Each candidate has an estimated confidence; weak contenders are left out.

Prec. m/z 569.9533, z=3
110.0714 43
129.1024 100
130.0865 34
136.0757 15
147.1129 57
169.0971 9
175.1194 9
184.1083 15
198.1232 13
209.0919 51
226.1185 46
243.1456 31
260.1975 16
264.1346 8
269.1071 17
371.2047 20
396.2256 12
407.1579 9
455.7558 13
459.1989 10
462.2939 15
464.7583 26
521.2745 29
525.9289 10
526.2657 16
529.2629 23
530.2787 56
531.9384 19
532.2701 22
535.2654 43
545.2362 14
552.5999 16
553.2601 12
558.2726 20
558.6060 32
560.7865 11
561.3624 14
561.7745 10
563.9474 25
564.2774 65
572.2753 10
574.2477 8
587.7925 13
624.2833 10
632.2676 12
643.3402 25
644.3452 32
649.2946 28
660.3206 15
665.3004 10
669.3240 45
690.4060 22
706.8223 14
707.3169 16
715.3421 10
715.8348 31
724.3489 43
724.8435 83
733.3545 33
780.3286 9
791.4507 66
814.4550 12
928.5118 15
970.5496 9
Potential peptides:
- NKQYDMHTEVTTLK (0.99)
Calculated monoisotopic mass: 1706.8298 Da
Precursor error: +4.9 ppm
Backbone bonds with an ion: 12 of 13
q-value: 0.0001
Measured neutral mass: 1706.838 Da
Order not shown by the fragments: none
Marked peaks:
110.0714 43 H immonium
129.1024 100 y1-H2O
130.0865 34 y1-NH3
136.0757 15 Y immonium
147.1129 57 y1
169.0971 9 unknown
175.1194 9 unknown
184.1083 15 unknown
198.1232 13 unknown
209.0919 51 unknown
226.1185 46 b2-NH3
243.1456 31 b2
260.1975 16 y2
264.1346 8 unknown
269.1071 17 int MH
371.2047 20 b3
396.2256 12 y7++
407.1579 9 int QYD
455.7558 13 y8-H2O++
459.1989 10 b7++
462.2939 15 y4
464.7583 26 y8++
521.2745 29 y9-H2O++
525.9289 10 unknown
526.2657 16 unknown
529.2629 23 unknown
530.2787 56 y9++
531.9384 19 y13+++
532.2701 22 y13+++ isotope
535.2654 43 unknown
545.2362 14 unknown
552.5999 16 unknown
553.2601 12 unknown
558.2726 20 unknown
558.6060 32 unknown
560.7865 11 unknown
561.3624 14 y5
561.7745 10 unknown
563.9474 25 precursor-H2O+++
564.2774 65 precursor-NH3+++
572.2753 10 unknown
574.2477 8 b9++
587.7925 13 y10++
624.2833 10 unknown
632.2676 12 b5-NH3
643.3402 25 unknown
644.3452 32 unknown
649.2946 28 b5
660.3206 15 y11-H2O++
665.3004 10 b11-H2O++
669.3240 45 y11++
690.4060 22 y6
706.8223 14 unknown
707.3169 16 unknown
715.3421 10 unknown
715.8348 31 unknown
724.3489 43 y12-H2O++
724.8435 83 unknown
733.3545 33 y12++
780.3286 9 b6
791.4507 66 y7
814.4550 12 unknown
928.5118 15 y8
970.5496 9 unknown

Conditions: Sample conditions: run type: standard; material: synthetic tryptic peptide pool. Spectra from Orbitrap Fusion ETD, fragmentation method HCD. These are synthetic peptides, not a digest.